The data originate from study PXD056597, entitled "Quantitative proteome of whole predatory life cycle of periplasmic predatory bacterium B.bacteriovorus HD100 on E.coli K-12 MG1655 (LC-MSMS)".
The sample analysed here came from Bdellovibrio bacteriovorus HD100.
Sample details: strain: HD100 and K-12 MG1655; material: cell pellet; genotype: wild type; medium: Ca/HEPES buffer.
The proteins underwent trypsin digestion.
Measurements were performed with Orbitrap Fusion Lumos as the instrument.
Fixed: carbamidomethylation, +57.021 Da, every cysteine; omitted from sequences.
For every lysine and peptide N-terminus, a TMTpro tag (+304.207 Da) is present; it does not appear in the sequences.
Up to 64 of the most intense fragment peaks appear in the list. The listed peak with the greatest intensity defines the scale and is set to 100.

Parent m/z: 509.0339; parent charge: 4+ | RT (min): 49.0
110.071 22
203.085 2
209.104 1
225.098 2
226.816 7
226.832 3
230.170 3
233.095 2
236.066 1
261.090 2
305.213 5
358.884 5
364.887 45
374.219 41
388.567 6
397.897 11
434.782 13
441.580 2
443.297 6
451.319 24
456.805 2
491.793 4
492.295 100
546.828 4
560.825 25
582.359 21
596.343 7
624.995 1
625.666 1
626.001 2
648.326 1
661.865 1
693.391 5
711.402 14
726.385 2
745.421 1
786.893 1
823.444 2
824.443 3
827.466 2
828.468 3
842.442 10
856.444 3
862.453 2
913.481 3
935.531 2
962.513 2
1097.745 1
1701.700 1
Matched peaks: 451.32 (y1 +K), 582.36 (y2 +M), 711.40 (y3 +E), 842.44 (y4 +M), 913.48 (y5 +A), 434.78 (b2 2+ +MK), 492.30 (b3 2+ +D), 560.83 (b4 2+ +H), 374.22 (b4 3+), 596.34 (b5 2+ +A), 397.90 (b5 3+), 661.87 (b6 2+ +M), 441.58 (b6 3+), 726.39 (b7 2+ +E), 693.39 (y3-H2O), 203.09 (internal AM), 209.10 (internal HA), 233.10 (internal ME-CO), 261.09 (internal ME), 110.07 (immonium H), 305.21 (tag ion)
Rank 1: MKDHAMEMK
Chance of being right: 0.99
Modifications: only the fixed ones | Chemical formula: C69[13C]21H152N16[15N]6O23S3 | Theoretical neutral mass: 2032.1089 Da | Mass error: -1.2 ppm | Explained intensity: 73% | Cleavages seen: 7 of 8 | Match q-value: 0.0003 | Source protein: Uncharacterized protein (Bd1719, Q6MMB7) | Protein positions: 66-74 | Taxon: Bdellovibrio bacteriovorus | Measured neutral mass: 2032.106 Da | Order taken from the database: M1-K2